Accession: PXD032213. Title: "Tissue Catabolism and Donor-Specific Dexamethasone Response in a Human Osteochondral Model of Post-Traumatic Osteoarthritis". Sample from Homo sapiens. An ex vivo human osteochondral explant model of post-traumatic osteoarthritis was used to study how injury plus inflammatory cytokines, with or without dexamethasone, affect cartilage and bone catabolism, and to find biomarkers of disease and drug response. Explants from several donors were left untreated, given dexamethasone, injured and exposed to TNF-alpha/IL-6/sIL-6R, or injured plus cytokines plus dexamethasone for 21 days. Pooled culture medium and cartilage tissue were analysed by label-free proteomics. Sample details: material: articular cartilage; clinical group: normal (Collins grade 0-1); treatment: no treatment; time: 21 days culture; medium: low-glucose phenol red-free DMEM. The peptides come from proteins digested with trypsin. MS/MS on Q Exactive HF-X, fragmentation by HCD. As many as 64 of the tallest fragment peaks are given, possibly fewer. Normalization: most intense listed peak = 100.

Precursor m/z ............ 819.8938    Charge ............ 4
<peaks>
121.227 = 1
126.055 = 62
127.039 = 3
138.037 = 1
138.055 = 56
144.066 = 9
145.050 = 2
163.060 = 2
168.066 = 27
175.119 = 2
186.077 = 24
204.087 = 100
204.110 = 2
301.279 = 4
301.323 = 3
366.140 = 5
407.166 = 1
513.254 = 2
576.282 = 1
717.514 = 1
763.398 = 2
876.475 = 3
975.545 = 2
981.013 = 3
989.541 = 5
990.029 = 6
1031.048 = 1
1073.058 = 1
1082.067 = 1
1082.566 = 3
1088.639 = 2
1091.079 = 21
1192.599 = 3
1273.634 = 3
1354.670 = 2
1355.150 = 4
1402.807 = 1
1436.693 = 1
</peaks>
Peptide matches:
- NSFN[+1298.4760]ISNLLVLHLSHNR	probable, 90%
Modified residues: an N-glycan of composition HexNAc4Hex3 on N4
Calculated mass: 3275.5304 Da
Mass error: +4.8 ppm
Intensity explained: 72%
Backbone bonds with an ion: 7 of 16
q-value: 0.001
Measured neutral mass: 3275.546 Da
Order not shown by the fragments: N1-I5, S6-L8, H12-L13, S14-N16
Peaks accounted for: 175.119 = y1, 513.254 = y4, 763.398 = y6, 876.475 = y7, 975.545 = y8, 1088.639 = y9, 1402.807 = y12, 576.282 = b5, 138.055 = HexNAc fragment oxonium, 144.066 = HexNAc fragment oxonium, 168.066 = HexNAc-2H2O oxonium, 186.077 = HexNAc-H2O oxonium, 204.087 = HexNAc oxonium, 366.140 = HexHexNAc oxonium, 989.541 = Y0^2, 1091.079 = Y1^2, 1192.599 = Y2^2, 1273.634 = Y3^2, 1354.670 = Y4^2